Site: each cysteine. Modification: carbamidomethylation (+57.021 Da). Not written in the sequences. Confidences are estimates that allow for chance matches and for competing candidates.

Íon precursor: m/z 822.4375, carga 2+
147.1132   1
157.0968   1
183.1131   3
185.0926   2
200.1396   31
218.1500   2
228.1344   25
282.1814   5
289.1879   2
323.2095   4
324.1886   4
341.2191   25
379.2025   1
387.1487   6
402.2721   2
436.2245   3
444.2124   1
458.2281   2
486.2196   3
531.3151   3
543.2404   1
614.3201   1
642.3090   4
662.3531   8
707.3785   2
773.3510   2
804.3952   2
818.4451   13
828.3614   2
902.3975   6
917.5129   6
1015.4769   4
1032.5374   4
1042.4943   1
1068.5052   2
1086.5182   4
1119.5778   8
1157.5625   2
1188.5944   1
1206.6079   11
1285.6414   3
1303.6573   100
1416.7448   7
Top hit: NLLPSSDVGVMELAAK
ID confidence: firm
Modified residues: none
Molecular formula: C71H122N18O24S
Error: +0.3 ppm
Backbone bonds with an ion: 13 of 15
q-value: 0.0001
Assigned peaks: 147.1132 [y1]; 218.1500 [y2]; 289.1879 [y3]; 402.2721 [y4]; 531.3151 [y5]; 662.3531 [y6]; 818.4451 [y8]; 917.5129 [y9]; 1032.5374 [y10]; 1119.5778 [y11]; 1206.6079 [y12]; 1303.6573 [y13]; 1416.7448 [y14]; 228.1344 [b2]; 341.2191 [b3]; 1188.5944 [y12-H2O]; 1285.6414 [y13-H2O]; 323.2095 [b3-H2O]; 324.1886 [b3-NH3]; 200.1396 [a2]; 157.0968 [internal VG]; 185.0926 [internal PS]; 387.1487 [internal PSSD]; 486.2196 [internal PSSDV]; 543.2404 [internal PSSDVG]

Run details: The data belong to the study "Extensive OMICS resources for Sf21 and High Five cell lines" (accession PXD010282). Species in the dataset: Spodoptera frugiperda and Trichoplusia ni. Sample details: strain: High Five; material: cells; extract: tryptic peptides, high pH reversed-phase prefractionated; method: MaxQuant Andromeda peak list, HCD FTMS. Peptides were produced with trypsin as the protease. Where isotope peaks gave a fragment's charge, it was converted to its singly charged m/z.